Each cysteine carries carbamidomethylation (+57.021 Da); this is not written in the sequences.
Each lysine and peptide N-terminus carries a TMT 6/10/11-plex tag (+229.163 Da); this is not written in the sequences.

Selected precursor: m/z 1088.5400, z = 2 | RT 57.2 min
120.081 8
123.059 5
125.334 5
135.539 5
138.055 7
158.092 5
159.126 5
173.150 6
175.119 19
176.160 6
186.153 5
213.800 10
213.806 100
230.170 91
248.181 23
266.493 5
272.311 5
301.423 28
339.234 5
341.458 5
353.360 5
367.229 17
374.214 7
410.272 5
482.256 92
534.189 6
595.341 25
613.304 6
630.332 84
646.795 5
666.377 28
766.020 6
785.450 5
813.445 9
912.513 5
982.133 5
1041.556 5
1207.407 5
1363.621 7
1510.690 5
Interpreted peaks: 482.256 (b2), 230.170 (intact tag), 630.332 (y7), 666.377 (b4), 595.341 (b3), 175.119 (y1), 367.229 (b1), 813.445 (b5), 120.081 (Imm-F), 374.214 (y4), 1363.621 (y13), 613.304 (y7-NH3), 1041.556 (b7), 158.092 (y1-NH3), 1510.690 (y14), 912.513 (b6), 339.234 (a1), 785.450 (a5)
Peptide call: HDIAFVEFENDGQAGAAR
Confidence: near certain
Lower-ranked matches: -
PTMs: only the fixed ones
Monoisotopic mass: 2175.0548 Da
Cleavages seen: 10 of 17
Protein: U2 small nuclear ribonucleoprotein B'' (Snrpb2, Q9CQI7)
Protein positions: 187-204
Protein's organism: Mus musculus
Observed mass: 2175.065 Da
Order taken from the database: F8-D11, G12-A14, G15-A17

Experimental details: Species: Mus musculus. Conditions of this sample: run type: fraction series; material: hippocampus; time: 12 months of age; extract: RIPA-insoluble fraction (8 M urea, 2% SDS); tmt mix: wild type and N40K transgenic; fraction: 30. Digested with trypsin. Instrument and fragmentation method: Q Exactive HF, HCD.